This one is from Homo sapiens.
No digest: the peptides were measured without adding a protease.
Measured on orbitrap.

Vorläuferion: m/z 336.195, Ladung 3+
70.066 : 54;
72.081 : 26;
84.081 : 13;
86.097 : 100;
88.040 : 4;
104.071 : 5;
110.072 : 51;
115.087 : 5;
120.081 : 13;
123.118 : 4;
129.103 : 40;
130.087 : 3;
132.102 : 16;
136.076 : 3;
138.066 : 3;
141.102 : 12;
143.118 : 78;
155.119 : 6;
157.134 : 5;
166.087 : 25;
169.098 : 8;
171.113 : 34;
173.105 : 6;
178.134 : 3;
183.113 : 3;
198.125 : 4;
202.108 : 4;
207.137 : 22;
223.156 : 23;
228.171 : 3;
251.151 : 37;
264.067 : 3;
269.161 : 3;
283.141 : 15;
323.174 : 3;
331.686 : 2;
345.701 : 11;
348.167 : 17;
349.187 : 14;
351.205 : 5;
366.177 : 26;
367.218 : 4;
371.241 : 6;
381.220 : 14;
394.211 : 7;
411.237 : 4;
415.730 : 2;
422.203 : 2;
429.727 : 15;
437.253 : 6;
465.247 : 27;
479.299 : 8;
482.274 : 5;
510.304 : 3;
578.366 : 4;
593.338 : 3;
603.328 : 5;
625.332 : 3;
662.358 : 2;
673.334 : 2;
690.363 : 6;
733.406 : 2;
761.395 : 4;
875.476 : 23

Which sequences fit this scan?
HLDVKPANI
Posterior probability: 0.99

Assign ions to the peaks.
70.066: imm(P), 72.081: imm(V), 84.081: imm(K-17), 86.097: imm(L/I), 88.040: imm(D), 110.072: imm(H), 132.102: y1, 141.102: int PA-28, 169.098: int PA, 223.156: a2, 228.171: int VK, 251.151: b2, 283.141: int PAN, 345.701: b6^2, 348.167: b3-18, 366.177: b3, 381.220: b7^2, 411.237: int KPAN, 429.727: b8-17^2, 437.253: a4, 465.247: b4, 593.338: b5, 875.476: b8

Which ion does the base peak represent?
That's imm(L/I) at m/z 86.097, in other words the immonium ion of leucine or isoleucine.

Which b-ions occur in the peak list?
b2, b3, b4, b5, b6, b7 and b8.